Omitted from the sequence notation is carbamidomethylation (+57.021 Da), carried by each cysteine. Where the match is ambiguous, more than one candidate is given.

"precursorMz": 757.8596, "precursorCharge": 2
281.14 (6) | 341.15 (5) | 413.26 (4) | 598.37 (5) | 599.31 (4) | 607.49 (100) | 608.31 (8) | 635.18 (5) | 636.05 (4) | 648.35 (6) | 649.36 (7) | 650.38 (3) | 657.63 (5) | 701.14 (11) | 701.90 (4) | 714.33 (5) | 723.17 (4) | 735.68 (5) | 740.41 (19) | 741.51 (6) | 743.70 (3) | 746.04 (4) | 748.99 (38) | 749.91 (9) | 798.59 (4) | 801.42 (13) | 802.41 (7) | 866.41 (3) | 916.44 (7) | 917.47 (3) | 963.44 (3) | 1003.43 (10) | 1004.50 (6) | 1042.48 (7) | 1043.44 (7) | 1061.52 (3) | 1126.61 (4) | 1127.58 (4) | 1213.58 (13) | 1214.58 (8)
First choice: WDPLSDPEWIEK 90%
Elemental formula: C71H99N15O22 | Theoretical neutral mass: 1513.7089 Da | Share of listed intensity explained: 59% | Backbone bonds with an ion: 5 of 11
Ions assigned:
599.31 b5+
607.49 y10++
714.33 b6+
748.99 precursor-H2O++
801.42 y6+
802.41 y6+ 13C
916.44 y7+
917.47 y7+ 13C
1003.43 y8+
1004.50 y8+ 13C
1126.61 b9+
1213.58 y10+
1214.58 y10+ 13C

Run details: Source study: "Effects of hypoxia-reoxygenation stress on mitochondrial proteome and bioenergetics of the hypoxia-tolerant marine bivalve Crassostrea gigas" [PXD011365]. The biological material was derived from Magallana gigas. The sample: material: gill mitochondria; extract: phosphoprotein-enriched mitochondrial proteins. The proteins were cleaved with trypsin. Fragment masses are of low resolution, good to about 0.5 m/z.